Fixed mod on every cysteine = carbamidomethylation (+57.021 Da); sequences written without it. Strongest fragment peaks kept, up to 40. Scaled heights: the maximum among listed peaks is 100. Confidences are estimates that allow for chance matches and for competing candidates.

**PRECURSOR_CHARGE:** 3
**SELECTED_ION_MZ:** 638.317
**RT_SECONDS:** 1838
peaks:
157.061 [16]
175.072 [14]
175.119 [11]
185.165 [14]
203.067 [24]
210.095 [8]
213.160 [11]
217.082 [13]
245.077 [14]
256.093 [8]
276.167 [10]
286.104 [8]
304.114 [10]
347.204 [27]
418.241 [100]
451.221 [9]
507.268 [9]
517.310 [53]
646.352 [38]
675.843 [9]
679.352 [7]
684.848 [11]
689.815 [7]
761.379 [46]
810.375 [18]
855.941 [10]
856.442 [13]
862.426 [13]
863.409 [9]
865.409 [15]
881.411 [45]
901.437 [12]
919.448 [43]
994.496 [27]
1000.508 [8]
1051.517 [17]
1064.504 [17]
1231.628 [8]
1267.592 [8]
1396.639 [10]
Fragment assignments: {"175.119": "y1", "276.167": "y2", "347.204": "y3", "418.241": "y4", "517.310": "y5", "646.352": "y6", "761.379": "y7", "862.426": "y8", "919.448": "y9", "1231.628": "y13", "684.848": "y14(2+)", "855.941": "y18(2+)", "203.067": "b2", "304.114": "b3", "810.375": "b9", "881.411": "b10", "994.496": "b11", "1051.517": "b12", "1267.592": "b14", "1396.639": "b15", "901.437": "y9-18", "451.221": "y9-18(2+)", "675.843": "y14-18(2+)", "286.104": "b3-18", "863.409": "b10-18", "689.815": "b15-18(2+)", "175.072": "a2", "217.082": "internal DT", "245.077": "internal DE", "856.442": "y18(2+) 13C"}
Rank 1: SDTAGIHGAALGTDEVAATR
Probability correct: 0.99
Mods: none
Chemical formula: C78H129N25O31
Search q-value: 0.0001
Organism: Synechocystis sp.
Residues the ladder does not order: S1-D2, A4-I6, G8-A9

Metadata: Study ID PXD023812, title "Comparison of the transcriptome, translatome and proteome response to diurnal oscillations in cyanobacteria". Source organism: Synechocystis sp. PCC 6803 substr. GT-I. Recorded for this sample: strain: PCC 6803 substrain GT-I; material: cells; medium: BG-11; setting: turbidostat photobioreactor, artificial day-night light regime, 7% CO2. The proteins were cleaved with trypsin. Mass spectrometer Q Exactive HF, fragmentation HCD.